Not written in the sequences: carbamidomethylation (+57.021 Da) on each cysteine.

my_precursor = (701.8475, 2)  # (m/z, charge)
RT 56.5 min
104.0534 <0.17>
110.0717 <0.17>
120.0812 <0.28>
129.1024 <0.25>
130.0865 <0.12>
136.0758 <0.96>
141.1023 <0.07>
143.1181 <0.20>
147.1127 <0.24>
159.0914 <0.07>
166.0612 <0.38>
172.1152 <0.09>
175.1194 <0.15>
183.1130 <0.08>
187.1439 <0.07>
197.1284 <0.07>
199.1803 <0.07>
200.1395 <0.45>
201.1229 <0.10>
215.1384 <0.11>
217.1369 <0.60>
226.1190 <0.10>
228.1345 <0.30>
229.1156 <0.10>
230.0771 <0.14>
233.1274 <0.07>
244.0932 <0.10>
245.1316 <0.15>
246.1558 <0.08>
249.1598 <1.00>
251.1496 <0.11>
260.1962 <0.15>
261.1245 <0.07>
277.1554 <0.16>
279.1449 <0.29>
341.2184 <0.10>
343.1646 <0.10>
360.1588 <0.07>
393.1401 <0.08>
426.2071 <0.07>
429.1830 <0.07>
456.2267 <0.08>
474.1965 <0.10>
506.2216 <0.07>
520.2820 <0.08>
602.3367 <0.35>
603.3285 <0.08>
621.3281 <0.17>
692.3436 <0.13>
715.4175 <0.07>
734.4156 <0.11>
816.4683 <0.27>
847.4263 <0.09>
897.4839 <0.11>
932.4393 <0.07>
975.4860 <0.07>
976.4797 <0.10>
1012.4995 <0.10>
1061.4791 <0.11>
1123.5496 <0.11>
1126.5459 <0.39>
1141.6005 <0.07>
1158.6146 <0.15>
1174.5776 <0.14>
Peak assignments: [(104.0534, "immonium M"), (129.1024, "y1-H2O"), (130.0865, "y1-NH3"), (136.0758, "immonium Y"), (147.1127, "y1"), (249.1598, "a2"), (260.1962, "y2"), (277.1554, "b2"), (393.1401, "NDY internal"), (506.2216, "b4"), (520.2820, "y4"), (603.3285, "y5-H2O"), (621.3281, "y5"), (734.4156, "y6"), (897.4839, "y7"), (1012.4995, "y8"), (1126.5459, "y9")]
Possible peptides:
- YINDYITMELK [99%]
Mods: none | Mass error: -3.2 ppm | Bond coverage: 8 of 10 | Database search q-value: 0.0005 | Precursor neutral mass: 1401.680 Da

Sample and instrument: The sample material stems from Psylliodes chrysocephalus. Sample conditions: material: whole body, adult females (pool of 4). Digestion: trypsin. Setup: Q Exactive, HCD.